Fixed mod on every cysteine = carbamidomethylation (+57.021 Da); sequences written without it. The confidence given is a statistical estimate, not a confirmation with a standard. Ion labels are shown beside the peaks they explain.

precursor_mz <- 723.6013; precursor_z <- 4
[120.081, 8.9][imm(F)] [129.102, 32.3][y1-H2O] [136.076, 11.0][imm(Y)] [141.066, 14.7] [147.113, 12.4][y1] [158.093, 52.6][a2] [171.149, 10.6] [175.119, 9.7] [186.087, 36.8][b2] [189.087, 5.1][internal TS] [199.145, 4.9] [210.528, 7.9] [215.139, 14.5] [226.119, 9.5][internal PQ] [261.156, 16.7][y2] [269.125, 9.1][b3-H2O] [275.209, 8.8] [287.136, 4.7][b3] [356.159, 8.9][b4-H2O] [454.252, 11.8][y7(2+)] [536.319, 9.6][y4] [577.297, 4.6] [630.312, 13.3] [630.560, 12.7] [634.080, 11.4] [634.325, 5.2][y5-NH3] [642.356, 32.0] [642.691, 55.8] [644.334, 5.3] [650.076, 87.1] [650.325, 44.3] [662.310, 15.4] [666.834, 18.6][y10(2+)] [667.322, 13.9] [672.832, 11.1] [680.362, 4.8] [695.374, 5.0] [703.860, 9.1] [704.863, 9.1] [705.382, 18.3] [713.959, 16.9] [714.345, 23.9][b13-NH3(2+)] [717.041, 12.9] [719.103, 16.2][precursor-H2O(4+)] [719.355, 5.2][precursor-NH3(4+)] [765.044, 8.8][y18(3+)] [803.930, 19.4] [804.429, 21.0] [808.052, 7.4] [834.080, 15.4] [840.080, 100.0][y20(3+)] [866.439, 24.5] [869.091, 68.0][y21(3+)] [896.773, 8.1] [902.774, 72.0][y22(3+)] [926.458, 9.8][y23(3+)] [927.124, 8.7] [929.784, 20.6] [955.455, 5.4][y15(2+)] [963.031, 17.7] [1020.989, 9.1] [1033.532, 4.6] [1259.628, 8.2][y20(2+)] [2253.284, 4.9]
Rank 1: NATSPQVQRPSFMDYFDKQDFKNK (confidence 90%)
PTMs: none
Explained intensity: 48%
Bonds covered: 11 of 23
Species: Homo sapiens

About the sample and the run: Source organism: Homo sapiens. Sample conditions: material: cultured breast cancer cells. The proteins underwent trypsin digestion. The method of fragmentation was HCD.